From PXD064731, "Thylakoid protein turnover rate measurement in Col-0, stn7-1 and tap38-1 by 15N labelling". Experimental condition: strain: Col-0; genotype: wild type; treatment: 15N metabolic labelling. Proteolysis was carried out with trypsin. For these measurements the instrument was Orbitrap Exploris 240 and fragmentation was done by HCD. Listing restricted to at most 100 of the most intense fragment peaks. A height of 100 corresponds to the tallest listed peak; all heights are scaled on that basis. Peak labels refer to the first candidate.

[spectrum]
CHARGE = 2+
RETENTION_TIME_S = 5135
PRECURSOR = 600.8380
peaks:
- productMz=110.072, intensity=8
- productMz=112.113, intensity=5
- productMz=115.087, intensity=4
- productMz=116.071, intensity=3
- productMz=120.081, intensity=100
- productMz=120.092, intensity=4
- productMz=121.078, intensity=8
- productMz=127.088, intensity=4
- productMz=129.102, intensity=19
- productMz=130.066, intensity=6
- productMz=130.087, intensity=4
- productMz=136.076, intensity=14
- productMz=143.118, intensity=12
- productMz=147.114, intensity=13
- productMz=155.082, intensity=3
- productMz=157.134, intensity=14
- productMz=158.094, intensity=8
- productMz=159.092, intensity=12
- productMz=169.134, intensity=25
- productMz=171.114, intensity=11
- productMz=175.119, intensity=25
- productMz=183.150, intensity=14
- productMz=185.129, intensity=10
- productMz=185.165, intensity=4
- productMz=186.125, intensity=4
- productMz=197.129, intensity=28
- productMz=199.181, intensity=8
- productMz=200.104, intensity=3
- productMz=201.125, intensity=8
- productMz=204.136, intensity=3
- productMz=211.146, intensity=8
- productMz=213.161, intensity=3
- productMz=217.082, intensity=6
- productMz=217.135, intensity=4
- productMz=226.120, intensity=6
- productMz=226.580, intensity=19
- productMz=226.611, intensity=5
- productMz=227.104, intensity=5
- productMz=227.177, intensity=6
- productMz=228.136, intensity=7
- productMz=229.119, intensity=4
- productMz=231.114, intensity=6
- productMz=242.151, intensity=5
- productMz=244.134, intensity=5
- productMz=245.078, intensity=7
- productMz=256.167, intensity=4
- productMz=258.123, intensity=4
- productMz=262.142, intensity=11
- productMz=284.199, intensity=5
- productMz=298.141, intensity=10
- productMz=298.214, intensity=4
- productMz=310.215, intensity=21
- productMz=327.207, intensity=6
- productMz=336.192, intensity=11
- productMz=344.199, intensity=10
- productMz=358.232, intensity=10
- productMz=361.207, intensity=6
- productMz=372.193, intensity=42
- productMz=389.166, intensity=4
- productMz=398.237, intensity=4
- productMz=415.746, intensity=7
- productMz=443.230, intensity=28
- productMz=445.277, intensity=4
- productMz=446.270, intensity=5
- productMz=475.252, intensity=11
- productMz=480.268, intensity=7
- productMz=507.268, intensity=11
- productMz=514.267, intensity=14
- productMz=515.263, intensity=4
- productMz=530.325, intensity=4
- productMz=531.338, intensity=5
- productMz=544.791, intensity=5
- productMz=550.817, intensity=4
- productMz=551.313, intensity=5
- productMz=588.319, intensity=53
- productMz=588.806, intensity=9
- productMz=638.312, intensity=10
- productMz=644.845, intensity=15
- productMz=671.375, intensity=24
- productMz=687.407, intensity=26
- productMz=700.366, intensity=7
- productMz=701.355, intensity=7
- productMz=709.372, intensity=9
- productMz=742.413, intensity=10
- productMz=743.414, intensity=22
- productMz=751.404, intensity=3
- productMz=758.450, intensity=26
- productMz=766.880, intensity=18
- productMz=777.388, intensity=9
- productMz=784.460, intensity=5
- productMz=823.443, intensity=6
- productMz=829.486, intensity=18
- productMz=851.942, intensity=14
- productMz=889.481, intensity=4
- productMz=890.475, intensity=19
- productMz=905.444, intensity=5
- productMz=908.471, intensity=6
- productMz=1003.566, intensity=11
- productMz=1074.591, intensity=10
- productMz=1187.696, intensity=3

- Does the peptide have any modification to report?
  Yes. To report: cyclisation to pyroglutamate on the N-terminus.

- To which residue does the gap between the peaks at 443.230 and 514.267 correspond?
  Observed difference: 71.037. Matching residue: alanine (A). Residue mass: 71.037.

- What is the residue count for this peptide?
  A total of 11 residues.

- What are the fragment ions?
  120.081 [imm. F], 372.193 [b3], 443.230 [b4], 687.407 [y6], 758.450 [y7], 129.102 [y1-18], 829.486 [y8], 514.267 [b5], 147.114 [y1], 475.252 [y4], 262.142 [y2], 823.443 [b8-17], 361.207 [y3], 327.207 [int VLN], 231.114 [a2], 242.151 [int AAV], 284.199 [int AVL], 256.167 [int LAA], 130.087 [y1-17]

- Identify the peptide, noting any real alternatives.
  [Gln->pyro-Glu]-QFLAAVLNVDK
P(correct): 99%

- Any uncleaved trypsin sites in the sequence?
  The peptide contains none.

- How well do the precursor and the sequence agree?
  The error is +5.3 ppm, given a calculated m/z of 600.8348.

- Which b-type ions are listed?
  b3, b4 and b5.

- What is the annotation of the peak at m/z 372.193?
  m/z 372.193 is due to b3, that is, the first 3 residues (QFL), charge 1+.